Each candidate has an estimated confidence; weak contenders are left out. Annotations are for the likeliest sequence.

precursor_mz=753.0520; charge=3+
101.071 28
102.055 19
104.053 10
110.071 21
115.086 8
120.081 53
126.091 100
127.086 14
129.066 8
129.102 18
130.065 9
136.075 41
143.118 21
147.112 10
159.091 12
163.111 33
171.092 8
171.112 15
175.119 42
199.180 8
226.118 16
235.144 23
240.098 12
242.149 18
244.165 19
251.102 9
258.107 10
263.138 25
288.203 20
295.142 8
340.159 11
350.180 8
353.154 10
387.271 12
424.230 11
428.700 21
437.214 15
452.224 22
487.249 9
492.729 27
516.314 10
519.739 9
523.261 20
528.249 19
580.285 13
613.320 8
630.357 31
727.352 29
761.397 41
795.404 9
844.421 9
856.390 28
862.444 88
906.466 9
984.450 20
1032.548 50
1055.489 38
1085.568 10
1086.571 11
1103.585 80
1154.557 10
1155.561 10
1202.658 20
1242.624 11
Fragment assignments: [(101.071, "Q immonium"), (102.055, "E immonium"), (104.053, "M immonium"), (110.071, "H immonium"), (120.081, "F immonium"), (126.091, "K(ac)-NH3 immonium"), (129.066, "int AG"), (143.118, "K(ac) immonium"), (171.112, "int VA"), (175.119, "y1"), (240.098, "int EQ-H2O"), (242.149, "int AK(ac)"), (258.107, "int EQ"), (288.203, "y2"), (353.154, "b4"), (387.271, "y3"), (424.230, "a5"), (428.700, "b9²⁺"), (452.224, "b5"), (492.729, "b10²⁺"), (516.314, "y4"), (519.739, "b11-NH3²⁺"), (523.261, "b6"), (528.249, "b11²⁺"), (580.285, "b7"), (630.357, "y5"), (727.352, "b8"), (761.397, "y6"), (856.390, "b9"), (862.444, "y7"), (984.450, "b10"), (1032.548, "y8"), (1055.489, "b11"), (1085.568, "y9-H2O"), (1086.571, "y9-H2O M+1"), (1103.585, "y9"), (1154.557, "b12"), (1155.561, "b12 M+1"), (1202.658, "y10")]
Putative IDs:
* GGTHVAGFEQAVAK(ac)TMNEVLR	99%
PTMs: acetylation on K14; Monoisotopic mass: 2256.1321 Da; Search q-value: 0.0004; Protein match: DNA topoisomerase (ATP-hydrolyzing) (SCO5822, O69998); Location: 336-356; Taxon: Streptomyces coelicolor; Measured neutral mass: 2256.134 Da; Order not fixed by the main ion series: G1-H4

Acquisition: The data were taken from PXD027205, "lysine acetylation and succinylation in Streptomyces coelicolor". The biological source of the sample is Streptomyces coelicolor. Sample conditions: strain: M145; material: mycelium cells; medium: TSB with 50 mM glucose; time: log phase, 2 days. Digestion of the proteins employed trypsin. Instrument and fragmentation method: Q Exactive HF-X, HCD.